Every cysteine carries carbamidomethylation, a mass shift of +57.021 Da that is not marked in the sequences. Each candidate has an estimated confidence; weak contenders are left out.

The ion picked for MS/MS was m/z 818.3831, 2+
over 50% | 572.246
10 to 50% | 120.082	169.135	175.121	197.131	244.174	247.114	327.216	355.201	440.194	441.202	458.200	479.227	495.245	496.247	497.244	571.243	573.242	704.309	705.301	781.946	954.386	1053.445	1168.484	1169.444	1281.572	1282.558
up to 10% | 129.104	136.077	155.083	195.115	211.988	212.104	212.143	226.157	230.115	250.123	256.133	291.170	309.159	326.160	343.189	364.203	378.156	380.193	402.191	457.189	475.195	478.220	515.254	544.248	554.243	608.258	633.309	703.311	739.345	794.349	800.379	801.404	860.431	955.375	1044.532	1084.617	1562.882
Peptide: TGPVLDVCWSDDGSK - fairly high
Chemical formula: C69H106N18O26S; Calculated monoisotopic mass: 1634.7246 Da; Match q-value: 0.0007; Precursor neutral mass: 1634.752 Da; Termini: one end was not made by the enzyme; Order not fixed by the main ion series: T1-G2, V7-C8, S10-D12, G13-K15
Peak labels: {"y1-H2O": 129.104, "b3": 256.133, "y3": 291.170, "b4": 355.201, "y6": 608.258, "y13²⁺": 739.345, "y7": 794.349, "y9": 1053.445, "y10": 1168.484, "y11": 1281.572}

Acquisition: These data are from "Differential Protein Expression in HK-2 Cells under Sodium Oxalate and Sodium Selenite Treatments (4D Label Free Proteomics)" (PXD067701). Sampled organism(s): Homo sapiens. Sample conditions: strain: HK-2; material: cells. Proteins were subjected to digestion with trypsin. Data were collected with HCD fragmentation on Q Exactive.